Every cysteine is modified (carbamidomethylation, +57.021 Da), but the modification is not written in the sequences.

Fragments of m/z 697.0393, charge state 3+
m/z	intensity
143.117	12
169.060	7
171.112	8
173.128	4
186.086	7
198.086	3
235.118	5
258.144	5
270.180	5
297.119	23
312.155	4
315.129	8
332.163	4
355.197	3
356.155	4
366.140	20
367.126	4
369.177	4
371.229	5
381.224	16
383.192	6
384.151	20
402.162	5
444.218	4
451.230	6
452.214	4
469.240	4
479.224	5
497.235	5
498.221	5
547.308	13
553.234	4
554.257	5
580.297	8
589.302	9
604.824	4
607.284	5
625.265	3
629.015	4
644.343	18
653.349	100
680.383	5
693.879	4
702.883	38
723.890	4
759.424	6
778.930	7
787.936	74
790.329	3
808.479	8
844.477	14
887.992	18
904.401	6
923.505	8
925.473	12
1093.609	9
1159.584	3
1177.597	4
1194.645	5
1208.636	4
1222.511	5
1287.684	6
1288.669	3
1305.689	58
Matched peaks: 381.224 is y3, 680.383 is y6, 808.479 is y7, 923.505 is y8, 1093.609 is y10, 547.308 is y10^2, 1208.636 is y11, 604.824 is y11^2, 1305.689 is y12, 653.349 is y12^2, 702.883 is y13^2, 759.424 is y14^2, 787.936 is y15^2, 844.477 is y16^2, 887.992 is y17^2, 315.129 is b3, 402.162 is b4, 1287.684 is y12-H2O, 1288.669 is y12-NH3, 644.343 is y12-H2O^2, 693.879 is y13-H2O^2, 778.930 is y15-H2O^2, 169.060 is b2-H2O, 297.119 is b3-H2O, 384.151 is b4-H2O, 497.235 is b5-H2O, 498.221 is b5-NH3, 554.257 is b6-H2O, 143.117 is internal-IG-CO, 171.112 is internal-IG, 186.086 is internal-GQ, 235.118 is internal-PH, 258.144 is internal-SIG, 270.180 is internal-GIV, 312.155 is internal-VPD, 369.177 is internal-VPDG, 371.229 is internal-SIGI, 383.192 is internal-PDGI
First choice: EGQSIGIVPDGIDKNGKPHK [almost certain, 99%]
Mods: none
Monoisotopic mass: 2088.0964 Da
Mass error: -0.1 ppm
Backbone bonds with an ion: 12 of 19
Order not fixed by the main ion series: E1-Q3, G11-I12, N15-K17, P18-K20

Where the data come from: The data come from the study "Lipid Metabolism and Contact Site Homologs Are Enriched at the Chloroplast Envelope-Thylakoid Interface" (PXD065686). The analysed material came from Lathyrus oleraceus. The sample: material: chloroplast membrane fraction; extract: sucrose gradient membrane fraction, in-gel tryptic digest. Digestion enzyme: trypsin. Spectrometer: Orbitrap Eclipse.